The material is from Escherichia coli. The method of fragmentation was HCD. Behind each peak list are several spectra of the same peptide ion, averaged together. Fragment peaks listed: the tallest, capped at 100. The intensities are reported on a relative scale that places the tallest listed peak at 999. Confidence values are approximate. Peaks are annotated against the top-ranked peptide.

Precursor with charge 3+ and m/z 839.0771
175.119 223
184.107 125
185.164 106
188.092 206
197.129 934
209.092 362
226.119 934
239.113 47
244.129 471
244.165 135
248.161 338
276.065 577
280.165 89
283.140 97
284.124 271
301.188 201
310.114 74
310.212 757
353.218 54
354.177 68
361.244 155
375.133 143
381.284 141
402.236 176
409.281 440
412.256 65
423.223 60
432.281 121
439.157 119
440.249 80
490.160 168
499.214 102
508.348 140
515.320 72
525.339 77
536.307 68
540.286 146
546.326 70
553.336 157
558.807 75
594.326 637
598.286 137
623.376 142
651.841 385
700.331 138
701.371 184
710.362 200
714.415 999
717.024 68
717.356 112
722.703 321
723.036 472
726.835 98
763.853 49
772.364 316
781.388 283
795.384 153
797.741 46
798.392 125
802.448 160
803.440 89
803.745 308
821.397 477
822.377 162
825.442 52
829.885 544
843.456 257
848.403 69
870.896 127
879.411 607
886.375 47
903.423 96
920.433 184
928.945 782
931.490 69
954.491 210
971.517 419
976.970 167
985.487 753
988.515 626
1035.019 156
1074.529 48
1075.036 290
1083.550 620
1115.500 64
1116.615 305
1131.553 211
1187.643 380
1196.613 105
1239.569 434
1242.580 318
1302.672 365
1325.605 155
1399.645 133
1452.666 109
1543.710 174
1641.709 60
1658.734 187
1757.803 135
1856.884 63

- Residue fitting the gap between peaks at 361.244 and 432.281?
  The gap equals 71.037 and corresponds to alanine (A), which has a residue mass of 71.037.

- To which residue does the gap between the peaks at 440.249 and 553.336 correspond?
  A difference of 113.087 is observed; it matches leucine or isoleucine (L/I), residue mass 113.084.

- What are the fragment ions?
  [(248.161, "y2 +TK"), (361.244, "y3 +L"), (432.281, "y4 +A"), (546.326, "y5 +N"), (714.415, "y7 +PA"), (843.456, "y8 +E"), (971.517, "y9 +Q"), (1131.553, "y10 +C[Carbamidomethyl]"), (244.129, "b2 +DK"), (440.249, "b4 +PV"), (553.336, "b5 +I"), (825.442, "y8-H2O"), (954.491, "y9-NH3"), (1242.580, "y11-NH3"), (226.119, "b2-H2O"), (423.223, "b4-NH3"), (536.307, "b5-NH3"), (763.853, "b14-H2O++"), (412.256, "a4"), (525.339, "a5"), (283.140, "int(PAN)"), (310.212, "int(PVI)"), (354.177, "int(PANA)"), (409.281, "int(PVIV)"), (508.348, "int(PVIVV)"), (623.376, "int(PVIVVD)")]

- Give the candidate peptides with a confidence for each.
  DKPVIVVDGS[Acetyl]GM[Oxidation]QC[Carbamidomethyl]QEPANALTK (confident, 99%)

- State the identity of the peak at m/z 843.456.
  The signal at m/z 843.456 corresponds to y8, namely the last 8 residues (EPANALTK), charge 1+.

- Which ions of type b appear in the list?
  b2, b4 and b5.

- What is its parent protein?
  Uncharacterized protein YibN (yibN, P0AG27), residues 94 to 116.

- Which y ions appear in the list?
  y2, y3, y4, y5, y7, y8, y9 and y10.